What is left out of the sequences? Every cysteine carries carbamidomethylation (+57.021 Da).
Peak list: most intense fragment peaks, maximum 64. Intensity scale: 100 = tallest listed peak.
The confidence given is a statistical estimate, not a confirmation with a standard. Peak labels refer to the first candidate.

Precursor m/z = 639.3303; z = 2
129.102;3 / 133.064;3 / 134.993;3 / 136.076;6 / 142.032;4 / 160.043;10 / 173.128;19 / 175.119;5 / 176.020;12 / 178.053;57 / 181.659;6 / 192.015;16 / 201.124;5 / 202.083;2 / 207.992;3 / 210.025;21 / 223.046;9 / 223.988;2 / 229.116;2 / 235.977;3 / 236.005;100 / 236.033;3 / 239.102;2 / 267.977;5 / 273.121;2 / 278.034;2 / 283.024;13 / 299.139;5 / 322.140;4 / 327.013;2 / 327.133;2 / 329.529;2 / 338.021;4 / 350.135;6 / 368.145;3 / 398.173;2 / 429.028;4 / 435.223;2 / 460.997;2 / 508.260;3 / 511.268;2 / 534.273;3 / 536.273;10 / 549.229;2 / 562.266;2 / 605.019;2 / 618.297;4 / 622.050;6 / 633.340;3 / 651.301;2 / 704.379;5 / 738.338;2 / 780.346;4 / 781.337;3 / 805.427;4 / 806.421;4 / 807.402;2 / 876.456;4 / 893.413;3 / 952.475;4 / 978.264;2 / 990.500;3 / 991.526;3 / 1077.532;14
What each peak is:
y1	175.12
y4	534.27
y5	633.34
y6	704.38
y7	805.43
y8	876.46
y9	990.50
y10	1077.53
b2	201.12
y2-NH3	273.12
a2	173.13
First choice: TVSNATAVMIDR (confidence 0.90)
Elemental formula: C52H92N16O19S; Calculated monoisotopic mass: 1276.6445 Da; Share of listed intensity explained: 15%; Bond coverage: 8 of 11; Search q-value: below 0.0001; Organism: Mycobacterium tuberculosis

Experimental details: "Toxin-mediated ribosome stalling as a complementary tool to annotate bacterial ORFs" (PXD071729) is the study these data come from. Species of origin: Mycobacterium tuberculosis H37Rv. The proteins underwent trypsin digestion. Measured on Orbitrap Eclipse.